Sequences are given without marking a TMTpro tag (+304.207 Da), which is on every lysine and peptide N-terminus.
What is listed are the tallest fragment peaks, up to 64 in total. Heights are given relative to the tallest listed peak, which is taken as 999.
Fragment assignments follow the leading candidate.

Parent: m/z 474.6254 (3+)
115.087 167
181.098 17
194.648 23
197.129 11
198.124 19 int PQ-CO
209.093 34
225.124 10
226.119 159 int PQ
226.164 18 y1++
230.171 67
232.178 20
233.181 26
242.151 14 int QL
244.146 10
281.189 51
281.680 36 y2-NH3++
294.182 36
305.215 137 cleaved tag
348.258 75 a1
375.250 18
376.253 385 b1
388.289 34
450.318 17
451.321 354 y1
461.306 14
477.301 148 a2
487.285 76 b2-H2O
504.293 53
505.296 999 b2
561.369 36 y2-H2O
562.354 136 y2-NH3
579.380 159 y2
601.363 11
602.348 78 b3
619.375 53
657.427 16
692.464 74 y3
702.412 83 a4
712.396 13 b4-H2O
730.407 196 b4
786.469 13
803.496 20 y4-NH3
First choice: AEPQLQK
Conf.: confident, 99%
Calculated monoisotopic mass: 1420.8535 Da | Bonds covered: 6 of 6 | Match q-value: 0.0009 | Precursor neutral mass: 1420.854 Da | Residues the ladder does not order: none

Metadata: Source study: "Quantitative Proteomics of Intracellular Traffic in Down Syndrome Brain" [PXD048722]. The sample material stems from Mus musculus. Sample conditions: strain: Ts65Dn x B6C3F1 offspring; material: cerebral cortex synaptic fraction; extract: Triton-insoluble synaptic fraction. Digestion: trypsin. Measurements were performed with Orbitrap Fusion as the instrument.